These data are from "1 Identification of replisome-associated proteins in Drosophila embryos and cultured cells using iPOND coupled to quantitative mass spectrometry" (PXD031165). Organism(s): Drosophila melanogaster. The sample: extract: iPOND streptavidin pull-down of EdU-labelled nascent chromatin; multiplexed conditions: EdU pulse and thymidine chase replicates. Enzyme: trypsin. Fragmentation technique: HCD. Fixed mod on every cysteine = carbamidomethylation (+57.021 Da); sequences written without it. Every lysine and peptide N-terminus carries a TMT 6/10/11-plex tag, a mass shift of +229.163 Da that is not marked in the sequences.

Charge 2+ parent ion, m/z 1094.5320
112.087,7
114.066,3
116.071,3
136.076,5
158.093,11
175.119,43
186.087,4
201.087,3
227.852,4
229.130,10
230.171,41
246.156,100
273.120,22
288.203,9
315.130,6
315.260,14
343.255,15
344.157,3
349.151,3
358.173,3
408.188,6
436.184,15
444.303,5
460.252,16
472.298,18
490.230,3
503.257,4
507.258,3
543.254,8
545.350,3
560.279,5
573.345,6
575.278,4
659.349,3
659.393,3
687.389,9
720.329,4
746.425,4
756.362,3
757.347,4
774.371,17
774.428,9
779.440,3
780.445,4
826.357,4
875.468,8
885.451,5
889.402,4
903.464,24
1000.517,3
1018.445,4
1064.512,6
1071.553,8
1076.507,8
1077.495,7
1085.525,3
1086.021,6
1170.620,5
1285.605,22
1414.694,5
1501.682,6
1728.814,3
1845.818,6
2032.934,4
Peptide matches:
1) IETNSEPAVEDQADVDAR (99%)
Modifications: only the fixed ones; Theoretical neutral mass: 2187.0494 Da; Precursor mass error: +0.0 ppm; Explained intensity: 76%; Species: Drosophila melanogaster; Order not shown by the fragments: Q12-A13, V15-D16
Peak identities:
175.119  y1
246.156  y2
460.252  y4
575.278  y5
774.371  y7
889.402  y8
1018.445  y9
1285.605  y12
1501.682  y14
1845.818  y17
343.255  b1
472.298  b2
573.345  b3
687.389  b4
774.428  b5
903.464  b6
1000.517  b7
1071.553  b8
1170.620  b9
1414.694  b11
1728.814  b14
158.093  y1-NH3
229.130  y2-NH3
344.157  y3-NH3
756.362  y7-H2O
757.347  y7-NH3
885.451  b6-H2O
315.260  a1
444.303  a2
545.350  a3
659.393  a4
746.425  a5
875.468  a6
1085.525  parent-H2O²⁺
1086.021  parent-NH3²⁺
315.130  int DQA
112.087  immonium R-NH3
230.171  cleaved tag